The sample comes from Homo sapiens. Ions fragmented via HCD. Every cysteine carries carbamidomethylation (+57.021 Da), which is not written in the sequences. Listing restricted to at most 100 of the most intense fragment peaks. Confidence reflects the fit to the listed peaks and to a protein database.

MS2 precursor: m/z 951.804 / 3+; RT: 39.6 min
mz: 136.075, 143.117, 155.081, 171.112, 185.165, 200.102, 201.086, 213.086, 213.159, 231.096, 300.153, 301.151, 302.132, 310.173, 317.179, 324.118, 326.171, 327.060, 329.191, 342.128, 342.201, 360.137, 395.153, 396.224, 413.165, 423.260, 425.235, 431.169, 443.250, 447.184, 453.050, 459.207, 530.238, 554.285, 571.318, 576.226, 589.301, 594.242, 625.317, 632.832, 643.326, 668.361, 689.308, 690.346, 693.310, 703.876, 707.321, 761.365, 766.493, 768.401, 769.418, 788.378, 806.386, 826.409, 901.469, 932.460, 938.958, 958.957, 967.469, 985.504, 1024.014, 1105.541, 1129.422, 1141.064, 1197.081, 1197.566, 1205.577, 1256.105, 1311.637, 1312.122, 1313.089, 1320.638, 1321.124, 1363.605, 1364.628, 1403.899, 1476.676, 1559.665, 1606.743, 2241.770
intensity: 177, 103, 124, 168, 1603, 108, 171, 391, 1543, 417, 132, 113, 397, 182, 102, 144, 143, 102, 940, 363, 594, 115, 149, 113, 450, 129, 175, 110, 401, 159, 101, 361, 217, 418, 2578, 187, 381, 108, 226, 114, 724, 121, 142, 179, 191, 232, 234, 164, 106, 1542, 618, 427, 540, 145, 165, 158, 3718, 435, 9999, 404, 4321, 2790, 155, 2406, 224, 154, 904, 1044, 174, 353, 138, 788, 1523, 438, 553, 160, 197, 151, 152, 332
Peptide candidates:
  IVETEAYLGPEDEAAHSRGGRQTPRN	uncertain, 60%
Measured neutral mass: 2852.390 Da
Annotation: a2 at 185.165; b2 at 213.159; y24++ at 1321.124; b6 at 643.326; b3 at 342.201; b7 at 806.386; y18-H2O++ at 958.957; b7-H2O at 788.378; b5-H2O at 554.285; b4 at 443.250; y24-H2O++ at 1312.122; b6-H2O at 625.317; y22-H2O++ at 1197.081; immonium Y at 136.075; b4-H2O at 425.235; b8-H2O at 901.469; y22-NH3++ at 1197.566; y15++ at 826.409